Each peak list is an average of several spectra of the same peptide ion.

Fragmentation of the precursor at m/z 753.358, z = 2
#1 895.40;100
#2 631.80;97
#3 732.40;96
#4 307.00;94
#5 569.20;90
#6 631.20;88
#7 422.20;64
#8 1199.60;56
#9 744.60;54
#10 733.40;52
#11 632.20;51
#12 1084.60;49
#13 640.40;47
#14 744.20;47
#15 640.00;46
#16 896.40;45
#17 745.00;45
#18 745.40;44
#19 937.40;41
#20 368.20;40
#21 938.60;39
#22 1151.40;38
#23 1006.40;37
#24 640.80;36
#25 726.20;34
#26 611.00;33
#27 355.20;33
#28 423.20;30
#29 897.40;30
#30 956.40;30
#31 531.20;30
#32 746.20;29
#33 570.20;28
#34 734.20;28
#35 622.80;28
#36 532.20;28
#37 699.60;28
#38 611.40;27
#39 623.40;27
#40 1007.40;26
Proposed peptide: LLQQQYYFDC[Carbamidomethyl]K (prob. 0.99)
PTMs: carbamidomethylation on C10; Elemental formula: C69H100N16O20S; Explained intensity: 49%; Bonds covered: 7 of 10
Peak assignments:
mz,ion
307.00,y2
355.20,b3
422.20,y3
569.20,y4
570.20,y4 isotope
611.40,b5
640.40,y9++
732.40,y5
733.40,y5 isotope
744.60,parent-H2O++
895.40,y6
896.40,y6 isotope
937.40,b7
1084.60,b8
1151.40,y8
1199.60,b9

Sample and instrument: The sample was obtained from Danio rerio. The method of fragmentation was CID. Fragments were measured at unit resolution, so match them within 0.5 m/z.